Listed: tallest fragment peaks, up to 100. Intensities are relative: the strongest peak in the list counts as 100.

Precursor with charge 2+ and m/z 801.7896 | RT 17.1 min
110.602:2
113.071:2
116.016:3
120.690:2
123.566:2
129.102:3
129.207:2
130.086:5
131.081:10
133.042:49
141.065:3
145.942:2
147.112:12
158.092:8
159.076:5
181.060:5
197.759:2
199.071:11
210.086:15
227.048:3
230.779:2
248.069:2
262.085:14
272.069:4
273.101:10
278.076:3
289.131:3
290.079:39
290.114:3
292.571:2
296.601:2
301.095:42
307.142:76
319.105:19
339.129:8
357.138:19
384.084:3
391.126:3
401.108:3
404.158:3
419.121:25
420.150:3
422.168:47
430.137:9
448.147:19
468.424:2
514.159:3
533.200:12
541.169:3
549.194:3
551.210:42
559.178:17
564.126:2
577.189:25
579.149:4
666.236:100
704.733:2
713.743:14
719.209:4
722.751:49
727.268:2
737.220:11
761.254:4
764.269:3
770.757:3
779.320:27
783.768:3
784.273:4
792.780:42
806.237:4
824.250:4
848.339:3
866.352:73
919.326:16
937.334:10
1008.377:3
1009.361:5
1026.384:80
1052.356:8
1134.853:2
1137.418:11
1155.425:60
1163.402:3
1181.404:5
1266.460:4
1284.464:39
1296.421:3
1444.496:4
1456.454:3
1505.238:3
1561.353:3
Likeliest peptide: GTC[+57.0215]EEC[+57.0215]SIDEDC[+57.0215]K
Reliability: 99%
Mods: carbamidomethylation on C3, carbamidomethylation on C6 and carbamidomethylation on C12; Chemical formula: C59H95N17O29S3; Precursor mass error: +0.2 ppm; Protein: Uromodulin (UMOD, P07911); Protein's organism: Homo sapiens; Precursor neutral mass: 1601.565 Da
Matched peaks: y1+ 147.112, y2+ 307.142, y3+ 422.168, y4+ 551.210, y5+ 666.236, y6+ 779.320, y7+ 866.352, y8+ 1026.384, y9+ 1155.425, y10+ 1284.464, y11+ 1444.496, y11++ 722.751, b2+ 159.076, b3+ 319.105, b4+ 448.147, b5+ 577.189, b6+ 737.220, b7+ 824.250, b8+ 937.334, b9+ 1052.356, b10+ 1181.404, b11+ 1296.421, b12+ 1456.454, y1-H2O+ 129.102, y1-NH3+ 130.086, y2-H2O+ 289.131, y2-NH3+ 290.114, y3-H2O+ 404.158, y4-H2O+ 533.200, y7-H2O+ 848.339, y8-H2O+ 1008.377, y8-NH3+ 1009.361, y9-H2O+ 1137.418, y10-H2O+ 1266.460, y11-H2O++ 713.743, y12-H2O++ 764.269, b2-H2O+ 141.065, b3-H2O+ 301.095, b4-H2O+ 430.137, b5-H2O+ 559.178, b6-H2O+ 719.209, b7-H2O+ 806.237, b8-H2O+ 919.326, b10-H2O+ 1163.402, a2+ 131.081, a4+ 420.150, a5+ 549.194, prec-H2O++ 792.780, internal C[+57.0215]S 248.069, internal TC[+57.0215] 262.085, internal C[+57.0215]E-H2O 272.069, internal C[+57.0215]E 290.079, internal TC[+57.0215]E 391.126, internal C[+57.0215]EE-H2O 401.108, internal C[+57.0215]EE 419.121, internal C[+57.0215]EEC[+57.0215] 579.149, immonium C(cam) 133.042

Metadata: Organism(s): Homo sapiens. The sample: material: urine. For these spectra the fragmentation method was HCD.